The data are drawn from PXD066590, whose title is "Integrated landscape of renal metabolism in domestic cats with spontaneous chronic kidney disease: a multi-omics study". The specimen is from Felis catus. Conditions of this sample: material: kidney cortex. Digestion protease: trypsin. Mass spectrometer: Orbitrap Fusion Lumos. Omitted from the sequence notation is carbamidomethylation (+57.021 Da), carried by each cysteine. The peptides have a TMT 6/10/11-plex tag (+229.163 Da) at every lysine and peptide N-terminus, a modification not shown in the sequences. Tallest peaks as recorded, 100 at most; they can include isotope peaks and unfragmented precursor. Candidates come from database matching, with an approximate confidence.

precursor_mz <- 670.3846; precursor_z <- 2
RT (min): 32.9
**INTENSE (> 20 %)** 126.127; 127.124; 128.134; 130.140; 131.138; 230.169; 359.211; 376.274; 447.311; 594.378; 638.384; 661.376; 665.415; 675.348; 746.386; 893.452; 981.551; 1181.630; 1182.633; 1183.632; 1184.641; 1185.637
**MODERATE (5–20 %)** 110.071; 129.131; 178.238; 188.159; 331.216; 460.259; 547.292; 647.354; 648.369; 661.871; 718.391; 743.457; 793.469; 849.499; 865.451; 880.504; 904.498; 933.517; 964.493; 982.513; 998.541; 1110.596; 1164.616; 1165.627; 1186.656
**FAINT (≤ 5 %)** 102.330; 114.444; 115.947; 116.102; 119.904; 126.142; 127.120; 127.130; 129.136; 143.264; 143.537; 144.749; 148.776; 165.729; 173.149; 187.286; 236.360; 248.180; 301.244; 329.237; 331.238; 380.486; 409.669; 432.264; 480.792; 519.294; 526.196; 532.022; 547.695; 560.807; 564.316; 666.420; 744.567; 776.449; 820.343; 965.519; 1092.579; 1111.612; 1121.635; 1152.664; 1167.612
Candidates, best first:
1. ETSQAFAK, probability 99%
Molecular formula: C54[13C]8H100N12[15N]2O18 | Calculated monoisotopic mass: 1338.7549 Da | Share of listed intensity explained: 66% | Protein match: Lysophosphatidylglycerol acyltransferase 1 (LPGAT1, A0ABI7W739) | Position in protein: 278-285 | Neutral mass: 1338.755 Da | Order not fixed by the main ion series: none
Peak labels: y1 at 376.274; y2 at 447.311; y3 at 594.378; y4 at 665.415; y5 at 793.469; y6 at 880.504; y7 at 981.551; b1 at 359.211; b2 at 460.259; b3 at 547.292; b4 at 675.348; b5 at 746.386; b6 at 893.452; b7 at 964.493; y5-NH3 at 776.449; a1 at 331.216; a2 at 432.264; a3 at 519.294; a4 at 647.354; a5 at 718.391; precursor-H2O++ at 661.376; tag ion at 230.169; reporter at 126.127; reporter at 127.120; reporter at 127.124; reporter at 127.130; reporter at 128.134; reporter at 129.131; reporter at 129.136; reporter at 130.140; reporter at 131.138; y4 isotope at 666.420